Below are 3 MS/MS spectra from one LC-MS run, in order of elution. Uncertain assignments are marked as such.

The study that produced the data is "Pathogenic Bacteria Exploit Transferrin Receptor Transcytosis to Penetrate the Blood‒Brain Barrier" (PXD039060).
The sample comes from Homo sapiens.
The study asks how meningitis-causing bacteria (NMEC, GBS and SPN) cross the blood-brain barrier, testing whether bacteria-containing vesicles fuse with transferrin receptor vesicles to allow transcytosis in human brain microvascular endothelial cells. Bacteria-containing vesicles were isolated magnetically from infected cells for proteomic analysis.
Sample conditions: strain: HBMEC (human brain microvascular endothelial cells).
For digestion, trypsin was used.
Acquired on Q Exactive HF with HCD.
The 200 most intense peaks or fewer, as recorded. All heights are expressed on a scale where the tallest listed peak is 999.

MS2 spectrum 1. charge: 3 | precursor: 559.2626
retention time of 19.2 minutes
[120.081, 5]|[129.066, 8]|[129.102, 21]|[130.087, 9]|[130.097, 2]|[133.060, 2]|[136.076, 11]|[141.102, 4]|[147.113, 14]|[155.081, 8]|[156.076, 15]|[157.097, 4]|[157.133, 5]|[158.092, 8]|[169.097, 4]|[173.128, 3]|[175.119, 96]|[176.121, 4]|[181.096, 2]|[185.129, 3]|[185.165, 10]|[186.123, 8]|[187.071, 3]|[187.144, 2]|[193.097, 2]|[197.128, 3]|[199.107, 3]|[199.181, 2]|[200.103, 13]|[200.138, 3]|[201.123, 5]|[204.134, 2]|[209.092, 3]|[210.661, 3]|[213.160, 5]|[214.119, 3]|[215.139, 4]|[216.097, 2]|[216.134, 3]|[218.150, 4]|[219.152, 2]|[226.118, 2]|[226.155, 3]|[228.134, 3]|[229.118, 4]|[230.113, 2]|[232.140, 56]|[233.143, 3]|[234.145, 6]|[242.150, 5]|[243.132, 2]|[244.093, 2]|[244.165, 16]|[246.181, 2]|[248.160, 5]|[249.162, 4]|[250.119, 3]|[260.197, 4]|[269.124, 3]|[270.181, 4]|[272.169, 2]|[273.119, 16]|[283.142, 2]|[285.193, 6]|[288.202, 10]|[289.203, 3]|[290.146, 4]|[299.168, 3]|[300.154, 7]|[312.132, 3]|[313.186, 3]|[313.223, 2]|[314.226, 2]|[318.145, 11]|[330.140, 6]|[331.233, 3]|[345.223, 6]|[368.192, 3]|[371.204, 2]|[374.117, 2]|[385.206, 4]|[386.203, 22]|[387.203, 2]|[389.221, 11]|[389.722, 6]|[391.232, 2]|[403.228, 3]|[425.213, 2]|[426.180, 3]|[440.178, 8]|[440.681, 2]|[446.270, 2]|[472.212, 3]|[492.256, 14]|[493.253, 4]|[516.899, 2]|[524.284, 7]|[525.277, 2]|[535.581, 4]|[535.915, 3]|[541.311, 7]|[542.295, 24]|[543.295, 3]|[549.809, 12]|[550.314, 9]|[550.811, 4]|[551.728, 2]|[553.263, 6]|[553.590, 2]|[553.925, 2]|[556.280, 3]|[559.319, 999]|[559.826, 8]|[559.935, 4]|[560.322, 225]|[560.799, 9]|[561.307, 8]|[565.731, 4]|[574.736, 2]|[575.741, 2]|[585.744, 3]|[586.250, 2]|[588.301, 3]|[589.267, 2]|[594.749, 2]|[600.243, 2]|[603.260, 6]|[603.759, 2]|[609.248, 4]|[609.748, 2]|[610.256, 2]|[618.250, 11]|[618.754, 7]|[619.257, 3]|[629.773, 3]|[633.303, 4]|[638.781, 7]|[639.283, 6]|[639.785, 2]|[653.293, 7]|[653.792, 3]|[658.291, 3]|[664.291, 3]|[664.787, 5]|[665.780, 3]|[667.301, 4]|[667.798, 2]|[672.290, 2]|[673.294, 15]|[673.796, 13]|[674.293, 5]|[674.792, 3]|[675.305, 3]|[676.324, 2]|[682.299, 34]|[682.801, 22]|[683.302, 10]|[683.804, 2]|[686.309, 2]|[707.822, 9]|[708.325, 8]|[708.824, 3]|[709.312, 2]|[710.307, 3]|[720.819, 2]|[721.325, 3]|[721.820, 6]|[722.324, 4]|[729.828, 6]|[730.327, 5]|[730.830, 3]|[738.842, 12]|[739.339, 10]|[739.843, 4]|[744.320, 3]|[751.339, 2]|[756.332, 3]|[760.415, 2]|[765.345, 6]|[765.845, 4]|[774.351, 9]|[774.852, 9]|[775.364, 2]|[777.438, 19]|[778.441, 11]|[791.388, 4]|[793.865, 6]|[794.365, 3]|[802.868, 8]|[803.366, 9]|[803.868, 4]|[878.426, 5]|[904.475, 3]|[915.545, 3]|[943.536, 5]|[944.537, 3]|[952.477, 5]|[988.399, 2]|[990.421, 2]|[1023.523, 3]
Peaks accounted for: 147.113: y1 +K, 234.145: y2 +S, 371.204: y3 +H, 556.280: y6 +GAG, 603.260: y12++, 638.781: y13++ +A, 682.299: y14++ +S, 738.842: y15++ +I, 802.868: y17++ +GA, 535.581: y17+++, 129.066: b2 +AG, 200.103: b3 +A, 313.186: b4 +I, 721.820: b16++, 129.102: y1-H2O, 130.087: y1-NH3, 216.134: y2-H2O, 594.749: y12-NH3++, 629.773: y13-H2O++, 673.294: y14-H2O++, 793.865: y17-H2O++, 756.332: b17-H2O++, 285.193: a4, 553.263: p-H2O+++, 553.590: p-NH3+++, 216.097: internal ASG, 242.150: internal GAI, 535.915: y17+++ iso1, 553.925: p-NH3+++ iso1, 603.759: y12++ iso1, 639.283: y13++ iso1, 639.785: y13++ iso2, 673.796: y14-H2O++ iso1, 674.293: y14-H2O++ iso2, 674.792: y14-H2O++ iso3, 682.801: y14++ iso1, 683.302: y14++ iso2, 683.804: y14++ iso3, 722.324: b16++ iso1, 739.339: y15++ iso1, 739.843: y15++ iso2, 794.365: y17-H2O++ iso1, 803.366: y17++ iso1, 803.868: y17++ iso2
Call: AGAISASGPELQGAGHSK + a calcium ion in place of two protons (+37.947 Da) (site open)
Confidence: 90%
Also possible: none
Species: Homo sapiens

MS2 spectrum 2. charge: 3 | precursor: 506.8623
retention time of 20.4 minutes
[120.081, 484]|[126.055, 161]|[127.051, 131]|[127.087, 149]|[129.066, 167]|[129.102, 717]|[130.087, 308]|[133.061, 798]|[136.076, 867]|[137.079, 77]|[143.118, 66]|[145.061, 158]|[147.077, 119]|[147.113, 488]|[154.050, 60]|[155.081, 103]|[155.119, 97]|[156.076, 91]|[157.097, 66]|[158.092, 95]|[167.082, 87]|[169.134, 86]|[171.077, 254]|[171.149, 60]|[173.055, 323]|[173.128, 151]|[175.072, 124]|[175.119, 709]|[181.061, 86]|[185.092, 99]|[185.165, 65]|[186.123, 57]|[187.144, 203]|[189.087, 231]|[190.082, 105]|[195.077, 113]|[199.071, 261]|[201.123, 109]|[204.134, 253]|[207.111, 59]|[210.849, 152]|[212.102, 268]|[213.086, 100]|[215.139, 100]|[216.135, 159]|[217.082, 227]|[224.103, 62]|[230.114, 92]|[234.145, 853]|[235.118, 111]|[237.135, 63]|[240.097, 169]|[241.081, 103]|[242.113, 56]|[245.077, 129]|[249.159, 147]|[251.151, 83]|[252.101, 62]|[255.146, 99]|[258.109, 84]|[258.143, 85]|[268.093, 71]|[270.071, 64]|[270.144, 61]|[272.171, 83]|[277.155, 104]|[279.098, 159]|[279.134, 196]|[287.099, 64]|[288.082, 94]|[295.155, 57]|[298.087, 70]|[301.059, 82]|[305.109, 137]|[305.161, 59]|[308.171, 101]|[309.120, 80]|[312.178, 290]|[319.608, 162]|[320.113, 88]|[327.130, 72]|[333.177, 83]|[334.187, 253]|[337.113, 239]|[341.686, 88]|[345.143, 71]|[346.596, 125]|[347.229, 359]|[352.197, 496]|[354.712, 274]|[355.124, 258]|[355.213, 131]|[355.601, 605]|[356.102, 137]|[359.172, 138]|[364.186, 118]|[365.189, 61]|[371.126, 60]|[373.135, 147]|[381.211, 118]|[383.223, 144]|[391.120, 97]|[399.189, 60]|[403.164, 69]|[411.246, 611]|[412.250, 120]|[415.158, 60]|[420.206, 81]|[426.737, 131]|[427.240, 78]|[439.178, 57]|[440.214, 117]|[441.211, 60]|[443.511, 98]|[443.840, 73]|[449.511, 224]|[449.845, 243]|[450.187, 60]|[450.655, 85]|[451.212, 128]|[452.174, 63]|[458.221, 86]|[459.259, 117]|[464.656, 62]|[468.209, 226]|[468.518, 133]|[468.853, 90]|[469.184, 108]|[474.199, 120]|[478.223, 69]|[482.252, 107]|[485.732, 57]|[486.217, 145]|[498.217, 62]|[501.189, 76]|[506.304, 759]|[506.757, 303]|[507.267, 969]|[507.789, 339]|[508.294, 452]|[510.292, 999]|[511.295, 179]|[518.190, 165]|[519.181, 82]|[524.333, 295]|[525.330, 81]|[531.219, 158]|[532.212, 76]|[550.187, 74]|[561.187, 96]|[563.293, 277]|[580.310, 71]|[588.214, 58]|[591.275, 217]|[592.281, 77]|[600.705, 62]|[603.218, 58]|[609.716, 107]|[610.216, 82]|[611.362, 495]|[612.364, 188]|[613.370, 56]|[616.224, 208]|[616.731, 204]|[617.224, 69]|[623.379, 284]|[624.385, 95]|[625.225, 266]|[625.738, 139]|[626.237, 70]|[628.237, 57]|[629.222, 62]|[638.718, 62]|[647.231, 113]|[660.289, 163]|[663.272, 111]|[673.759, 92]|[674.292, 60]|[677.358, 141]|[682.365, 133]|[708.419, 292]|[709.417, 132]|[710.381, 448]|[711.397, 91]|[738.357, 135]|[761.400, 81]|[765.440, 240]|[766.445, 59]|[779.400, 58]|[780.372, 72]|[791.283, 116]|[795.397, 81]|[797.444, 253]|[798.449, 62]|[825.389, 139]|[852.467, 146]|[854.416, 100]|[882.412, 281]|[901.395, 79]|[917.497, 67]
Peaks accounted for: 147.113: y1 +K, 204.134: y2 +G, 333.177: y3 +E, 420.206: y4 +S, 591.275: y6 +GN, 673.759: y13++, 449.511: y13+++, 468.518: y14+++ +G, 173.055: b2 +DG, 327.130: b4 +PG, 129.102: y1-H2O, 130.087: y1-NH3, 186.123: y2-H2O, 588.214: y11-NH3++, 616.224: y12-H2O++, 252.101: b3-H2O, 309.120: b4-H2O, 145.061: a2, 242.113: a3, 501.189: p-NH3+++, 120.081: immonium F, 449.845: y13+++ iso1, 468.853: y14+++ iso1, 469.184: y14+++ iso2, 592.281: y6 iso1, 616.731: y12-H2O++ iso1
Call: DGPGETDAFGNSEGK, carrying a calcium ion in place of two protons (+37.947 Da) at an undetermined site
Confidence: 40%
Also possible: another sequence or form (60%)

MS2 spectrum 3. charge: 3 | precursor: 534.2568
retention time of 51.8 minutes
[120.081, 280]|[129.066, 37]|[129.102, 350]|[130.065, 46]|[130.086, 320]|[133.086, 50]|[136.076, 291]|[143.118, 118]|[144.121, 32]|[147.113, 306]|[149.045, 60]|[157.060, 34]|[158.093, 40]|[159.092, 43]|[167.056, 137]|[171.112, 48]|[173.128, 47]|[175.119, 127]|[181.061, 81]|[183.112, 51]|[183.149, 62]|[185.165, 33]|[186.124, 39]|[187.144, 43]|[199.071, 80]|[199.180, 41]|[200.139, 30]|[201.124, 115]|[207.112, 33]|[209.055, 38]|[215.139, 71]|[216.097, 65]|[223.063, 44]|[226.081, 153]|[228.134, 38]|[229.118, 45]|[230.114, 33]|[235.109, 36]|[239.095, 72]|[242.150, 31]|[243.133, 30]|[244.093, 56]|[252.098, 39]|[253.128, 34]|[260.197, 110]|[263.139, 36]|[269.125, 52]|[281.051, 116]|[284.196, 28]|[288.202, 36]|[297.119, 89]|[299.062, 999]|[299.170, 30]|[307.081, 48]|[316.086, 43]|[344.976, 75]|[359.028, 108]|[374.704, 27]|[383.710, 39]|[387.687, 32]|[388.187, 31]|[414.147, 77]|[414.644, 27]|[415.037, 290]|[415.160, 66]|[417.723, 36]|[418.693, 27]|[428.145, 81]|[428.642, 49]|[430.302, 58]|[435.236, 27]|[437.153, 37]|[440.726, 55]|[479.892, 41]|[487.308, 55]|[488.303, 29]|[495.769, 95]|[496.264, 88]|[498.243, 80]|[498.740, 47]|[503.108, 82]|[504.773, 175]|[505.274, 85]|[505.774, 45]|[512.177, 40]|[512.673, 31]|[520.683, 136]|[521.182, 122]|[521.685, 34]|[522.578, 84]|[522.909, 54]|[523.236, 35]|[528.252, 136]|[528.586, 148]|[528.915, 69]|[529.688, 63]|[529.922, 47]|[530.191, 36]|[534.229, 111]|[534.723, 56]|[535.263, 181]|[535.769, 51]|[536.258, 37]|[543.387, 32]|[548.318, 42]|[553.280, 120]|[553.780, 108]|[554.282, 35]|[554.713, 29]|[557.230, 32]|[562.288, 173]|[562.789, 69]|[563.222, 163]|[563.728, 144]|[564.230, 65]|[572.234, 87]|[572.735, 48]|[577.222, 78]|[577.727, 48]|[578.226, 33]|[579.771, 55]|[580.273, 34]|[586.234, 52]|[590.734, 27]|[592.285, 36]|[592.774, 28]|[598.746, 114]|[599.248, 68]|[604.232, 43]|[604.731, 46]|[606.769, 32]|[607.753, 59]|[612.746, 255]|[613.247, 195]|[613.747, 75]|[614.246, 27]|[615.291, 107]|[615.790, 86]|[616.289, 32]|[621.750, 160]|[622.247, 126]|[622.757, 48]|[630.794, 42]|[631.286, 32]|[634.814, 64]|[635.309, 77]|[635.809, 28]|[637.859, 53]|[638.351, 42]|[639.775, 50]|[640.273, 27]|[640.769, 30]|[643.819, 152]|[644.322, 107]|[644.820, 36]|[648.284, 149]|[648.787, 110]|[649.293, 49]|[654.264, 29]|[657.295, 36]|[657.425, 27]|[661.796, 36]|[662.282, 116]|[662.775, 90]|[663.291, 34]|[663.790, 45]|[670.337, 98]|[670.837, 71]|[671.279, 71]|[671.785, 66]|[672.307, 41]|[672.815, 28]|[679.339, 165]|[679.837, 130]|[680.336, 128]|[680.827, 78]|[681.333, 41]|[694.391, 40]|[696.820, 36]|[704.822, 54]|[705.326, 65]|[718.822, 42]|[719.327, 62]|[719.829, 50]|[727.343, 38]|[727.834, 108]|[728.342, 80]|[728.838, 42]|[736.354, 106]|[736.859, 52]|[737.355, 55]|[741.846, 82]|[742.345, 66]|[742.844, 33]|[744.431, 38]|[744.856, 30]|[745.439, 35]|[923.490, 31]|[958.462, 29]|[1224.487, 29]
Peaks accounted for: 147.113: y1 +K, 260.197: y2 +L, 430.302: y4 +AV, 543.387: y5 +L, 657.425: y6 +N, 504.773: y9++ +LE[Cation:Ca]A, 562.288: y10++ +D, 643.819: y11++ +Y, 679.339: y12++ +A, 736.354: y13++ +N, 244.093: b2 +EN, 129.102: y1-H2O, 130.086: y1-NH3, 495.769: y9-H2O++, 496.264: y9-NH3++, 553.280: y10-H2O++, 634.814: y11-H2O++, 635.309: y11-NH3++, 670.337: y12-H2O++, 226.081: b2-H2O, 297.119: b3-H2O, 1224.487: b11-H2O, 216.097: a2, 528.252: p-H2O+++, 284.196: internal LAV, 299.170: internal ANL, 136.076: immonium Y, 505.274: y9++ iso1, 505.774: y9++ iso2, 528.586: p-H2O+++ iso1, 553.780: y10-H2O++ iso1, 554.282: y10-H2O++ iso2, 562.789: y10++ iso1, 635.809: y11-NH3++ iso1, 644.322: y11++ iso1, 644.820: y11++ iso2, 670.837: y12-H2O++ iso1, 679.837: y12++ iso1, 680.336: y12++ iso2, 736.859: y13++ iso1, 737.355: y13++ iso2
Call: ENAYDLEANLAVLK with a calcium ion in place of two protons (+37.947 Da) (unlocalised)
Confidence: 90%
Also possible: none
Species: Homo sapiens